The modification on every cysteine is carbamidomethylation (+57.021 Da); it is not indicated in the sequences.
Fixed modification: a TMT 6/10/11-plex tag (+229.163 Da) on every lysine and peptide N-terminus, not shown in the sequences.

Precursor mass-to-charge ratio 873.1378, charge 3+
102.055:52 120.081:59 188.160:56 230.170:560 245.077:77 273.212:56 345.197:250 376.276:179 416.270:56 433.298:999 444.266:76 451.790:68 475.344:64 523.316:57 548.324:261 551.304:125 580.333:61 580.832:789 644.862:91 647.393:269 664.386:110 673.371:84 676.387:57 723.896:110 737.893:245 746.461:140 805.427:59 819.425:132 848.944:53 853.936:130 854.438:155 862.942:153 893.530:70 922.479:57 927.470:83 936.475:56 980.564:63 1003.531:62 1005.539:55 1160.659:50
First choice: DVTKE(+14.02)DQGEYSFVVDGK
Est. probability: 85%
Chemical formula: C108[13C]12H188N23[15N]3O38
Precursor mass error: +0.9 ppm
Share of listed intensity explained: 84%
Bonds covered: 15 of 16
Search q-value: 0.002
Protein: Titin (Ttn, A2ASS6)
Protein positions: 2333-2349
Taxon: Mus musculus
Precursor neutral mass: 2616.392 Da
Stretches of unproven order: T3-K4
Ions assigned: 376.276 -> y1, 433.298 -> y2, 548.324 -> y3, 647.393 -> y4, 746.461 -> y5, 893.530 -> y6, 980.564 -> y7, 345.197 -> b1, 444.266 -> b2, 451.790 -> b4(2+), 523.316 -> b5(2+), 1160.659 -> b6, 580.832 -> b6(2+), 644.862 -> b7(2+), 673.371 -> b8(2+), 737.893 -> b9(2+), 819.425 -> b10(2+), 862.942 -> b11(2+), 936.475 -> b12(2+), 853.936 -> b11-H2O(2+), 927.470 -> b12-H2O(2+), 416.270 -> a2, 102.055 -> imm. E, 120.081 -> imm. F, 230.170 -> intact tag, 854.438 -> b11-H2O(2+) isotope

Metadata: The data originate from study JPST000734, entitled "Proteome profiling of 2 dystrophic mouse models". The origin of the sample is Mus musculus. Sample details: strain: C57BL/6 background; material: tibialis anterior muscle; health: mixed: healthy and Duchenne muscular dystrophy models; multiplexed genotypes: wild type, mdx, mdx52 (3 mice each); fraction: IEF fraction 26. Cleavage enzyme: trypsin. Mass spectrometer Q Exactive, fragmentation HCD.